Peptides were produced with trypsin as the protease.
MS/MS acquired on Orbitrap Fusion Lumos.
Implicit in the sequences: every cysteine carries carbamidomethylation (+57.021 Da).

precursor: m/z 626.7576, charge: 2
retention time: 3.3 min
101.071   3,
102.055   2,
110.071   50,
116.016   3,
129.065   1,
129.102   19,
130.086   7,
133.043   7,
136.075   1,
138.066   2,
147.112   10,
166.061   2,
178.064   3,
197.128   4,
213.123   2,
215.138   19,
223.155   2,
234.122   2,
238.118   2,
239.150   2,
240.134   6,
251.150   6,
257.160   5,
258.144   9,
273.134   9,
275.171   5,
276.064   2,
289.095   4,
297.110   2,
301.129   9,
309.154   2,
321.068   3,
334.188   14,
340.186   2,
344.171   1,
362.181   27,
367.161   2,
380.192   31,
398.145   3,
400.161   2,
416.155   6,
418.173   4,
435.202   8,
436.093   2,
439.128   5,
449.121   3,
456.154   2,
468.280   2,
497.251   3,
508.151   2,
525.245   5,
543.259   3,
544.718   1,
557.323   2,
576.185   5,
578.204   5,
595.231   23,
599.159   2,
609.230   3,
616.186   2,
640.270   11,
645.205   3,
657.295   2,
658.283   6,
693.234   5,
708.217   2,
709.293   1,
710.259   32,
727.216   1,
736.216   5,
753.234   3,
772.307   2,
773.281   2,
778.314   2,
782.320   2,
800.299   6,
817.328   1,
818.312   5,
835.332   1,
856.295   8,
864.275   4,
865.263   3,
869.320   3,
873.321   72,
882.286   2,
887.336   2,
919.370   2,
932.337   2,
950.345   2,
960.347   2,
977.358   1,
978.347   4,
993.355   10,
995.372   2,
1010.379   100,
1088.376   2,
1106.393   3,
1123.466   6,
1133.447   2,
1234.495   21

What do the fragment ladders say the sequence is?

Precursor: m/z 626.7576; charge: 2+; neutral mass: 1251.501 Da.

y ladder, read from the C-terminal end, beginning with water plus a proton (19.018):
y1 147.112: +128.094 = K
y2 275.171: +128.059 = Q
y3 435.202: +160.031 = C(+57.02)
y4 595.231: +160.029 = C(+57.02)
y5 710.259: +115.028 = D
y6 873.321: +163.062 = Y
y7 1010.379: +137.058 = H
y8 1123.466: +113.087 = L/I
The last y ion falls 129.04 short of MH+, which corresponds to E

b ladder, starting at 1.007 for a proton, read from the N-terminus:
b 380.192: +379.185 = an unassigned stretch
b 543.259: +163.067 = Y
b 658.283: +115.024 = D
b 818.312: +160.029 = C(+57.02)
b 978.347: +160.035 = C(+57.02)
b 1106.393: +128.046 = Q
Whole peptide (MH+, less water) minus the last b ion: 128.10 = K

It matches ELHYDCCQK, which is 1251.501 Da by calculation. Caveat: nothing in these steps tells L from I.

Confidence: 0.99
Fragment matches: y7 1010.38; y6 873.32; imm(H) 110.07; y5 710.26; b3 380.19; b3-H2O 362.18; y4 595.23; a2 215.14; y1-H2O 129.10; b5-H2O 640.27; y1 147.11; y7-NH3 993.36; int(HY) 301.13; y2-NH3 258.14; int(HY-CO) 273.13; y3 435.20; y6-NH3 856.30; y1-NH3 130.09; imm(C(cam)) 133.04; b5 658.28; int(LH) 251.15; int(HYD) 416.16; b6-H2O 800.30; y8 1123.47; b6 818.31; y4-NH3 578.20; int(YDC) 439.13; y2 275.17; y2-H2O 257.16; y5-NH3 693.23; int(HYDC) 576.19; b4-H2O 525.25; b7 978.35; int(CQ) 289.10; y3-NH3 418.17; b4 543.26; imm(Q) 101.07; int(CC) 321.07; b8 1106.39; a7 950.35; int(YDCC) 599.16; int(DC) 276.06; a1 102.06; int(DCC) 436.09; int(LH-CO) 223.16; imm(Y) 136.08